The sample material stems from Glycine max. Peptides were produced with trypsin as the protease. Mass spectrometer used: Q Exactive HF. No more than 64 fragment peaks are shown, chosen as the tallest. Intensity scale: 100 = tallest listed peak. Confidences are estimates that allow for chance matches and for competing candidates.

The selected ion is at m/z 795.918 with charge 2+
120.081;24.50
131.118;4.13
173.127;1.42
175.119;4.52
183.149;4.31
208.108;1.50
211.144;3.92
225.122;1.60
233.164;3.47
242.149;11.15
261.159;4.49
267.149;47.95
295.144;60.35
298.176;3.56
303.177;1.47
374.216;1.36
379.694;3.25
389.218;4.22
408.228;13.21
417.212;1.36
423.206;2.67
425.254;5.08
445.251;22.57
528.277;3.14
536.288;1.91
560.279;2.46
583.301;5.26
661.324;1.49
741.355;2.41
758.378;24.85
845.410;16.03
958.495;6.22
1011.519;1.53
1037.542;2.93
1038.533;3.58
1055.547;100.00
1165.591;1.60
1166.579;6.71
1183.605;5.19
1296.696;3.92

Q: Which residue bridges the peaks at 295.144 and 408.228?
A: The gap equals 113.084 and corresponds to leucine or isoleucine (L/I), which has a residue mass of 113.084.

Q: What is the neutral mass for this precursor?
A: 1589.821 Da, calculated as (m/z − 1.00728) × 2.

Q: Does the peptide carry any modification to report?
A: No, nothing to report.

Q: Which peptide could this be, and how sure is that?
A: FFLQPLSPTDAAQR (0.99)

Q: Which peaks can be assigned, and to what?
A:
m/z 120.081: immonium F
m/z 175.119: y1
m/z 183.149: internal PL-CO
m/z 211.144: internal PL
m/z 233.164: internal FL-CO
m/z 242.149: internal LQ
m/z 261.159: internal FL
m/z 267.149: a2
m/z 295.144: b2
m/z 298.176: internal PLS
m/z 303.177: y2
m/z 374.216: y3
m/z 379.694: y7++
m/z 389.218: internal FLQ
m/z 408.228: b3
m/z 423.206: y8++
m/z 445.251: y4
m/z 528.277: y10++
m/z 536.288: b4
m/z 560.279: y5
m/z 583.301: y11-H2O++
m/z 661.324: y6
m/z 741.355: y7-NH3
m/z 758.378: y7
m/z 845.410: y8
m/z 958.495: y9
m/z 1037.542: y10-H2O
m/z 1055.547: y10
m/z 1165.591: y11-H2O
m/z 1166.579: y11-NH3
m/z 1183.605: y11
m/z 1296.696: y12

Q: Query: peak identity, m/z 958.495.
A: Assignment for m/z 958.495: y9, i.e. the last 9 residues (LSPTDAAQR), charge 1+.